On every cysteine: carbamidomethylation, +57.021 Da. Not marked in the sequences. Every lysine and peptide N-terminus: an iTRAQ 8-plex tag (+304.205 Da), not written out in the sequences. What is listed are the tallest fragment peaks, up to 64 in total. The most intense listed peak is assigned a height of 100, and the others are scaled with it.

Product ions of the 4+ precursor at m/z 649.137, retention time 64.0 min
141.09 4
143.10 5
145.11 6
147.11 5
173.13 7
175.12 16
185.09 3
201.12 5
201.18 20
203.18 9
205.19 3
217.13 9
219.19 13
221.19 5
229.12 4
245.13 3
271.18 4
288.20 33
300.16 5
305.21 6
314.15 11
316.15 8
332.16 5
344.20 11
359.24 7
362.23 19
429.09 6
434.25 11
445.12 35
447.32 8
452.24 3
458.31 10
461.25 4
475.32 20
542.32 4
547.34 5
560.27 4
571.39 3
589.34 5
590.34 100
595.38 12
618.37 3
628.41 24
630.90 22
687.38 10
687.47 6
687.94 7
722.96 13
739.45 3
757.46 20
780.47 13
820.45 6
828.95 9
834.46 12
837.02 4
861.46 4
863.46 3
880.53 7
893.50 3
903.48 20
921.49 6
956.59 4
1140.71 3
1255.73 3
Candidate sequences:
#1 GIDPFSLDALAKEGIVALR, probability 90%
Modified residues: only the fixed ones | Elemental formula: C104[13C]14H197N29[15N]2O33 | Backbone bonds with an ion: 16 of 18 | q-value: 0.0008 | Precursor neutral mass: 2592.519 Da | Residues whose order the peaks leave open: P4-F5, A9-L10
Assigned peaks:
* 173.13 = internal-SL-28
* 175.12 = y_1
* 201.12 = internal-SL
* 217.13 = internal-PF-28
* 229.12 = internal-ID
* 245.13 = internal-PF
* 271.18 = y_2-17
* 288.20 = y_2
* 300.16 = internal-LDA
* 305.21 = tag ion
* 314.15 = internal-PFS-18
* 316.15 = internal-SLD
* 332.16 = internal-PFS
* 359.24 = y_3
* 362.23 = b_1
* 447.32 = a_2
* 458.31 = y_4
* 475.32 = b_2
* 560.27 = internal-PFSLD
* 571.39 = y_5
* 590.34 = b_3
* 595.38 = y_8(2+)
* 628.41 = y_6
* 630.90 = y_9(2+)
* 722.96 = y_11(2+)
* 739.45 = y_7-18
* 757.46 = y_7
* 780.47 = y_12(2+)
* 834.46 = b_5
* 837.02 = y_13(2+)
* 880.53 = y_14(2+)
* 893.50 = a_6
* 903.48 = b_6-18
* 921.49 = b_6

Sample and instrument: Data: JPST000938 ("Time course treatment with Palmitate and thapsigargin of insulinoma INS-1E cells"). The sample was obtained from Rattus rattus. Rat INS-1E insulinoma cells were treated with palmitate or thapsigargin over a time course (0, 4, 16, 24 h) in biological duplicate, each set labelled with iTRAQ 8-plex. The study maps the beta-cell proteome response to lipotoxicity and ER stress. The sample: material: INS-1E insulinoma cells; strain: INS-1E. enzyme=trypsin. The mass spectrometer used was LTQ Orbitrap Velos, with HCD as the fragmentation method.